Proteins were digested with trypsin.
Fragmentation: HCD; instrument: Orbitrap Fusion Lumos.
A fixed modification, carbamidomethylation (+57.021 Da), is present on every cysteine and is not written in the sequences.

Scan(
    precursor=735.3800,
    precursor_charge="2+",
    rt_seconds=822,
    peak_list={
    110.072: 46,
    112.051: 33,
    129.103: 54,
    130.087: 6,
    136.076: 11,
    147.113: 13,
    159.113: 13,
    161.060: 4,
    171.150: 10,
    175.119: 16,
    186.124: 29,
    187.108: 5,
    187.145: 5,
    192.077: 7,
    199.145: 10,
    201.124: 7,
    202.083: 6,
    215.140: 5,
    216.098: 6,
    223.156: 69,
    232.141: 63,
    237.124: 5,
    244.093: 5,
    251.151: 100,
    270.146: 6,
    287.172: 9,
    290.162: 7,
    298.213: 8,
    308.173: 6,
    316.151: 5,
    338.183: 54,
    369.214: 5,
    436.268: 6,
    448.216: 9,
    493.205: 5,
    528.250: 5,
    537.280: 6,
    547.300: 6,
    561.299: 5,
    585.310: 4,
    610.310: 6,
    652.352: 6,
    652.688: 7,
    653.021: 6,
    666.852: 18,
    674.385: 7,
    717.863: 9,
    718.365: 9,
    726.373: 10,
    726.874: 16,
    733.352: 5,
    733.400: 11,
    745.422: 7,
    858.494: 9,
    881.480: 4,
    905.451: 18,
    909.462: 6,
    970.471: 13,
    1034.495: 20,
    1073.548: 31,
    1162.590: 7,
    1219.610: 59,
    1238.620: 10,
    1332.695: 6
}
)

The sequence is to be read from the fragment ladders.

The precursor ion at m/z 735.3800 carries charge 2+, so its neutral mass is 1468.745 Da.

From a start of water plus a proton (19.018), the y ions read from the C-terminal end:
y1 175.119: +156.101 = R
y2 232.141: +57.022 = G
y4 448.216: +216.075 = a gap consistent with D + T, or E + S
y5 561.299: +113.083 = L/I
y6 674.385: +113.086 = L/I
y7 745.422: +71.037 = A
y8 905.451: +160.029 = C(+57.02)
y9 1034.495: +129.044 = E
y10 1162.590: +128.095 = K
y11 1219.610: +57.020 = G
y12 1332.695: +113.085 = L/I
Remainder from the last y ion to MH+: 137.06 = H

Series: b; read from: N-terminus; start: a proton (1.007):
b2 251.151: +250.144 = a gap consistent with H + L/I
b3 308.173: +57.022 = G
b4 436.268: +128.095 = K
b ion 909.462: +473.194 = a stretch of undetermined residues
b ion 1238.620: +329.158 = a stretch of undetermined residues
End of the b ladder to MH+ - H2O: 213.12 = a gap consistent with G + R, or N + V

These singly charged ions give only part of the sequence: HLGKECALL[gap 216.075]GR. L is written for L/I.

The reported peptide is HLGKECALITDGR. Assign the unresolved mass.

216.075 = TD (calculated 216.075)
Calculated mass 1468.746 Da; observed 1468.745 Da.

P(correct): 99%
What each peak is: 110.072 -> imm(H); 175.119 -> y1; 186.124 -> int. GK; 187.145 -> int. IT-CO; 215.140 -> int. IT; 223.156 -> a2; 232.141 -> y2; 251.151 -> b2; 290.162 -> b3-H2O; 298.213 -> int. ALI; 308.173 -> b3; 436.268 -> b4; 448.216 -> y4; 547.300 -> b5-H2O; 561.299 -> y5; 610.310 -> y11 2+; 666.852 -> y12 2+; 674.385 -> y6; 726.373 -> parent-H2O 2+; 726.874 -> parent-NH3 2+; 745.422 -> y7; 905.451 -> y8; 909.462 -> b8; 1034.495 -> y9; 1162.590 -> y10; 1219.610 -> y11; 1238.620 -> b11; 1332.695 -> y12